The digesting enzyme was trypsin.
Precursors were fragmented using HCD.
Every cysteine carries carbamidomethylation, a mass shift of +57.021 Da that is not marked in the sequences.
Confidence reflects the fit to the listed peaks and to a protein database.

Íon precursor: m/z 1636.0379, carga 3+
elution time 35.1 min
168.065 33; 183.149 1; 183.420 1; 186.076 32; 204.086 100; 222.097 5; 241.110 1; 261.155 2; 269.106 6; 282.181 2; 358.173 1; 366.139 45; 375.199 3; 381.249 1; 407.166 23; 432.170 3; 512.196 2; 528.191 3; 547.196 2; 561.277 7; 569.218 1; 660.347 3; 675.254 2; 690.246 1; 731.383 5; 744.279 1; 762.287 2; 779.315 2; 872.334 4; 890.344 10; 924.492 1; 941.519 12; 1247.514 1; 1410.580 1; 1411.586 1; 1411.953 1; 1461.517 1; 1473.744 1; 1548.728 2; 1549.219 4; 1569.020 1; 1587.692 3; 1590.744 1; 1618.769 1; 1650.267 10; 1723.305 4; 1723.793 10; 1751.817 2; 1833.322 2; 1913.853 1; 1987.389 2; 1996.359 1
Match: MHYDQSQPPYYN[Glycan:HexNAc5Hex4Fuc1]VTAM[Oxidation]NVPIAVWNGGK, 0.90
Mods: an N-glycan of composition HexNAc5Hex4Fuc1 on N12 and oxidation on M16
Bonds covered: 15 of 26
Order not fixed by the main ion series: M1-H2, P8-Y10, N12-V13, T14-V18, P19-I20, G25-K27
Explained peaks: 261.155 -> y_3, 375.199 -> y_4, 561.277 -> y_5, 660.347 -> y_6, 731.383 -> y_7, 941.519 -> y_9, 1473.744 -> y_14, 269.106 -> b_2, 432.170 -> b_3, 547.196 -> b_4, 675.254 -> b_5, 762.287 -> b_6, 890.344 -> b_7, 1247.514 -> b_10, 1410.580 -> b_11, 358.173 -> y_4-NH3, 924.492 -> y_9-NH3, 744.279 -> b_6-H2O, 872.334 -> b_7-H2O, 241.110 -> a_2, 168.065 -> HexNAc-2H2O, 186.076 -> HexNAc-H2O, 204.086 -> HexNAc, 366.139 -> HexHexNAc, 512.196 -> HexHexNAcFuc, 528.191 -> Hex2HexNAc, 1548.728 -> Y0^2, 1650.267 -> Y1^2, 1913.853 -> Y4^2, 282.181 -> int PIA, 381.249 -> int VPIA, 1411.586 -> b_11 M+1, 1549.219 -> Y0^2 M+1